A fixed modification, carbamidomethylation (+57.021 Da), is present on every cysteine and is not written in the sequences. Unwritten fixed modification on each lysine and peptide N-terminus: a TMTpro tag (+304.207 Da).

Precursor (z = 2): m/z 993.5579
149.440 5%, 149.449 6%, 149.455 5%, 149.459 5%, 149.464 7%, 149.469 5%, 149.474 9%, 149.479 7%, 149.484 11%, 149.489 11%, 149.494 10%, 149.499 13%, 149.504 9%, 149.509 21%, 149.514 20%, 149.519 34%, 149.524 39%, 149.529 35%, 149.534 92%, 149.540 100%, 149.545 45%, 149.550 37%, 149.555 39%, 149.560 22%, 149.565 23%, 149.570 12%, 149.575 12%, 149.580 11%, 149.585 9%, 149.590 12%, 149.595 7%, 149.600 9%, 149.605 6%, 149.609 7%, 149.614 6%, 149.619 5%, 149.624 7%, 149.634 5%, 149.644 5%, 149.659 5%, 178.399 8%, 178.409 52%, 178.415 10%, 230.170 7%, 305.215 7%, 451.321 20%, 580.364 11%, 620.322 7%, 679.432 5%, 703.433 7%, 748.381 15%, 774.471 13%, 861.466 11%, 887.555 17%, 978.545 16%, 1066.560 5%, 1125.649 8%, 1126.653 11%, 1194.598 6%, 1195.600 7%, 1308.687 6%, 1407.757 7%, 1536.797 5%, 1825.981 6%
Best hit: GEEQIGFELVEK
Confidence in the match: 90%
Calculated mass: 1985.0967 Da | Precursor mass error: +2.3 ppm | Matched intensity: 11% | Bonds covered: 7 of 11 | Source protein: Ubiquitin carboxyl-terminal hydrolase 1 (USP1, O94782) | Position in protein: 417-428 | Protein's organism: Homo sapiens | Observed mass: 1985.101 Da | Residues whose order the peaks leave open: G1-E3, G6-E8
Marked peaks:
| m/z | ion |
|---|---|
| 305.215 | whole tag |
| 451.321 | y1 |
| 580.364 | y2 |
| 620.322 | b3 |
| 679.432 | y3 |
| 748.381 | b4 |
| 861.466 | b5 |
| 1125.649 | y7 |
| 1126.653 | y7 13C |
| 1194.598 | b8 |
| 1195.600 | b8 13C |

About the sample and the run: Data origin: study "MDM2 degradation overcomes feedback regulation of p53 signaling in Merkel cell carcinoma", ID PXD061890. The biological material was derived from Homo sapiens. Digestion protease: trypsin. The mass spectrometer used was Orbitrap Fusion Lumos, with HCD as the fragmentation method.